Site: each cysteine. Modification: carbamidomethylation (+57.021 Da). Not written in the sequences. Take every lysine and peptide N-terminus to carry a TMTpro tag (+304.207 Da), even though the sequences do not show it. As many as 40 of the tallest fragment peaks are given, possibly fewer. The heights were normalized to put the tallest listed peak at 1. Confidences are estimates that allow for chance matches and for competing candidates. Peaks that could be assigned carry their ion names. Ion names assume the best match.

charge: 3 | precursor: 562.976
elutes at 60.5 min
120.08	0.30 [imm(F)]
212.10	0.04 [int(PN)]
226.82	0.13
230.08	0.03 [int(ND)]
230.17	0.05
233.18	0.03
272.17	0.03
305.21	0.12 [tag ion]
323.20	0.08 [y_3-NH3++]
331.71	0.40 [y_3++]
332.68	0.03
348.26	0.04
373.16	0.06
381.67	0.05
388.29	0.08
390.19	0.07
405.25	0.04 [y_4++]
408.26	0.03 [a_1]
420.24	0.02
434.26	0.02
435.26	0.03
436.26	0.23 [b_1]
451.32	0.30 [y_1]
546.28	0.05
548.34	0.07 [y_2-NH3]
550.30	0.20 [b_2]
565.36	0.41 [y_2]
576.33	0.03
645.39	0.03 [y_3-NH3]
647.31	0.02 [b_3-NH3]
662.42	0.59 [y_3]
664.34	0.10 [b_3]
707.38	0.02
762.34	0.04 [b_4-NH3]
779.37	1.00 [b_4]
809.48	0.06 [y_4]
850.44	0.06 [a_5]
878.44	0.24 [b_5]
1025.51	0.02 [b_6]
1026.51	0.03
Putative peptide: MNNDVFPNK
Assignment confidence: almost certain, 99%
Intensity explained: 85%
Cleavages seen: 8 of 8

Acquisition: The proteins had been digested by trypsin. The measurements were made on Orbitrap Fusion Lumos.